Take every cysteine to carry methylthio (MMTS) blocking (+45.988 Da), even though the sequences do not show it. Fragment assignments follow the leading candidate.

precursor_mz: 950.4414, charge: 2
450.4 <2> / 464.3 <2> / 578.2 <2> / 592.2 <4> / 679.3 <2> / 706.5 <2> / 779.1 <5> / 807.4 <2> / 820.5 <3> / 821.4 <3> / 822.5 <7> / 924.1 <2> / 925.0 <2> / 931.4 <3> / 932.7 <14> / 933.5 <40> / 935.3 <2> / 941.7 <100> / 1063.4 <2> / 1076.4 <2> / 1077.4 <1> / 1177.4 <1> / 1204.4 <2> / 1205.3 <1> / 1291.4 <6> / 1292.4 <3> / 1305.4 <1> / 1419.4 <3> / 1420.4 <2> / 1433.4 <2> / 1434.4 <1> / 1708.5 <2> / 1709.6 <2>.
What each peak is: [(941.7, "p-H2O++"), (822.5, "y13++"), (1291.4, "y10"), (779.1, "y12++"), (592.2, "b5-NH3"), (931.4, "y7-NH3"), (820.5, "y6"), (1419.4, "y11"), (1292.4, "y10 isotope"), (1076.4, "y8"), (1420.4, "y11 isotope"), (464.3, "b4-NH3"), (935.3, "b8-NH3"), (1433.4, "b12-NH3"), (1204.4, "y9"), (578.2, "y4"), (1063.4, "b9-NH3"), (1077.4, "y8 isotope"), (1434.4, "b12-NH3 isotope"), (1205.3, "y9 isotope"), (1177.4, "b10-NH3")]
Hits:
#1 QQSHQSQQQNQQFQR, 99%
Mods: none
Chemical formula: C76H118N30O28
Calculated monoisotopic mass: 1898.8732 Da
Precursor mass error: -2.6 ppm
From protein: Uncharacterized protein (BEMITA_LOCUS6367, A0A9P0F3G3)
Position in protein: 88-102
Species: Bemisia tabaci
Order taken from the database: N10-Q11, Q12-R15

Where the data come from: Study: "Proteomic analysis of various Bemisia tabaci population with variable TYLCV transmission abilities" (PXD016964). This sample is of Bemisia tabaci origin. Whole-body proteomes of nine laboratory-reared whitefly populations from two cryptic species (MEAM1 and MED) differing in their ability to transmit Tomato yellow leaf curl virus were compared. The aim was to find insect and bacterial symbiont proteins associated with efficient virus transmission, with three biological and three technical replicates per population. The sample: material: whole adult insects; medium: cotton seedlings. The digesting enzyme was trypsin. Data acquired on LTQ Orbitrap Velos. Fragment masses are of low resolution, good to about 0.5 m/z.